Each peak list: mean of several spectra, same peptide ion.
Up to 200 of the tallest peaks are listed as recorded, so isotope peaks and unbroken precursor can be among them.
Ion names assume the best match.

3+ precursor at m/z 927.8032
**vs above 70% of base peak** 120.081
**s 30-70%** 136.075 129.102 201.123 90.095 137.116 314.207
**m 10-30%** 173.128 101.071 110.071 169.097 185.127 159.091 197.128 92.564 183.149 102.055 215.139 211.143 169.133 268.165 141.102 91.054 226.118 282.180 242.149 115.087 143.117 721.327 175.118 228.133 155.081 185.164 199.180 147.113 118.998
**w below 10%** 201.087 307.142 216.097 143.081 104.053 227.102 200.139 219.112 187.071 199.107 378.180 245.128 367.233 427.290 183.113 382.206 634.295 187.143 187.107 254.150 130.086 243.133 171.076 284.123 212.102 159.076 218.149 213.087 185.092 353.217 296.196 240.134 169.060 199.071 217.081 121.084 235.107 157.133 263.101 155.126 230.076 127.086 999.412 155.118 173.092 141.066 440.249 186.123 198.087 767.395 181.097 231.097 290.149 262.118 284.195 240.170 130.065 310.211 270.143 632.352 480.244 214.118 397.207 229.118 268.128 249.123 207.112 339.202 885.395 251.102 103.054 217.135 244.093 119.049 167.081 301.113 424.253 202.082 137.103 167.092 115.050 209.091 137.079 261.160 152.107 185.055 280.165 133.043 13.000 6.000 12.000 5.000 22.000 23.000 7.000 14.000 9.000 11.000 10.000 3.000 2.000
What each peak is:
y(1) +K: 147.113
y(2) +C(cam): 307.142
y(3) +A: 378.180
y(6) +GAQ: 634.295
y(7) +S: 721.327
y(9) +DY: 999.412
b(2) +SI: 201.123
b(3) +L: 314.207
b(4) +I: 427.290
y(1)-H2O: 129.102
y(1)-NH3: 130.086
b(2)-H2O: 183.113
b(3)-H2O: 296.196
a(2): 173.128
internal SGA-H2O: 198.087
internal SGA: 216.097
internal AGP: 226.118
internal LGA: 242.149
internal GPI: 268.165
internal ILG: 284.195
internal PIV: 310.211
internal AGPI: 339.202
internal GPIV: 367.233
immonium Q: 101.071
immonium E: 102.055
immonium F: 120.081
immonium C(cam): 133.043
immonium Y: 136.075
immonium F isotope: 121.084
immonium Y isotope: 137.079
ID: SILILGAGPIVIGQACEFDYSGAQAC(cam)K
Posterior probability: 0.90
Alternatives: -
Modified residues: carbamidomethylation on C26; Chemical formula: C123H197N31O38S2; Calculated mass: 2780.3877 Da; Explained intensity: 41%; Taxon: Escherichia coli; Order not fixed by the main ion series: S1-I2, L5-F18, D19-Y20, G22-Q24

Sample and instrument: Derived from Escherichia coli. Peptide fragmentation: HCD.